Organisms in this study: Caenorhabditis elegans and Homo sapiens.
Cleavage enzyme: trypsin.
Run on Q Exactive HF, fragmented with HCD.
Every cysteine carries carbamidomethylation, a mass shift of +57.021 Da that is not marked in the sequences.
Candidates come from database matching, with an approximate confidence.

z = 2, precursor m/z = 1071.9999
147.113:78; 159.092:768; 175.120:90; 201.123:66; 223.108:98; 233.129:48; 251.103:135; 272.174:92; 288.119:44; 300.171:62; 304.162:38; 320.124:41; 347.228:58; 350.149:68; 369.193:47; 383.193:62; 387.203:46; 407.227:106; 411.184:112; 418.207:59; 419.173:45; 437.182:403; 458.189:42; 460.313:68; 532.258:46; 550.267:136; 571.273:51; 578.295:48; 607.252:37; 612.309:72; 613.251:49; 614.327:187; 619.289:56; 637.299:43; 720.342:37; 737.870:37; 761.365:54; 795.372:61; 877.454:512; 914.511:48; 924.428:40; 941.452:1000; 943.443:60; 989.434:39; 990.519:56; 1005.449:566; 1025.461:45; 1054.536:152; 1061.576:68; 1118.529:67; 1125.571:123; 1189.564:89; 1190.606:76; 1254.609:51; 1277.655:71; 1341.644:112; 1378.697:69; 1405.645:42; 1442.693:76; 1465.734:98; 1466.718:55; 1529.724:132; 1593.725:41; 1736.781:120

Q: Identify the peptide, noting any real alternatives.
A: SYWLSTSEAIPM[Oxidation]M[Oxidation]PVNER
Posterior probability: 0.99
Alternative assignments: none

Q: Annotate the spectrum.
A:
mz,ion
941.45,y8-CH4SO
159.09,imm W
1005.45,y8
437.18,b3
614.33,y5
1054.54,y9-CH4SO
550.27,b4
251.10,b2
1529.72,y14-CH4SO
1125.57,y10-CH4SO
1341.64,y12-CH4SO
223.11,a2
272.17,int(WL-CO)
175.12,y1
1189.56,y10
1442.69,y13-CH4SO
350.15,int(YW)
1118.53,y9
201.12,int(LS)
300.17,int(WL)
418.21,y3
619.29,b5-H2O
761.37,y6
1254.61,y11-CH4SO
369.19,int(WLS-H2O)
387.20,int(WLS)
532.26,b4-H2O
1025.46,b9
419.17,b3-H2O
288.12,int(SEA)
637.30,b5
1405.65,y12
1593.73,y14
304.16,y2
720.34,b6-H2O

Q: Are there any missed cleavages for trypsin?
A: The peptide contains none.